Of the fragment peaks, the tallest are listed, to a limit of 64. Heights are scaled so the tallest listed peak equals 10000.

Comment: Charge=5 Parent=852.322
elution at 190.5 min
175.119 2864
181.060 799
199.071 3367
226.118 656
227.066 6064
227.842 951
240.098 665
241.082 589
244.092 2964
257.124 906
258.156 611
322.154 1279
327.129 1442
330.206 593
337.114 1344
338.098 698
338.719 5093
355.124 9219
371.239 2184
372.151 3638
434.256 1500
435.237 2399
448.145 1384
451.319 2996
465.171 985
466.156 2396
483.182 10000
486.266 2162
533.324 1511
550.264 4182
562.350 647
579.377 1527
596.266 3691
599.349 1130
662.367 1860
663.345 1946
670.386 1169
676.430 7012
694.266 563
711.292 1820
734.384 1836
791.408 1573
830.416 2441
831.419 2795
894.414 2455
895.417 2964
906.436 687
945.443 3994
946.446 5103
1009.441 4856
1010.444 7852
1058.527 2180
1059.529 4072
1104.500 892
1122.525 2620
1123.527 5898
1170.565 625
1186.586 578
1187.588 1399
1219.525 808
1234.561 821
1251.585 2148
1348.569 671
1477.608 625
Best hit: unknown
Neutral mass: 4256.574 Da

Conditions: Sample origin: Homo sapiens. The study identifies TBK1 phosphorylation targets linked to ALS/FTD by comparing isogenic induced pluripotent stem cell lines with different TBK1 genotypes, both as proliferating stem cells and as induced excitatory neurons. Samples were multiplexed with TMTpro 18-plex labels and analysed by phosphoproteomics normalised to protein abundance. Experimental condition: method: TMTpro 18-plex, Orbitrap HCD MS2. Cleavage enzyme: trypsin. Fragmentation mode: HCD.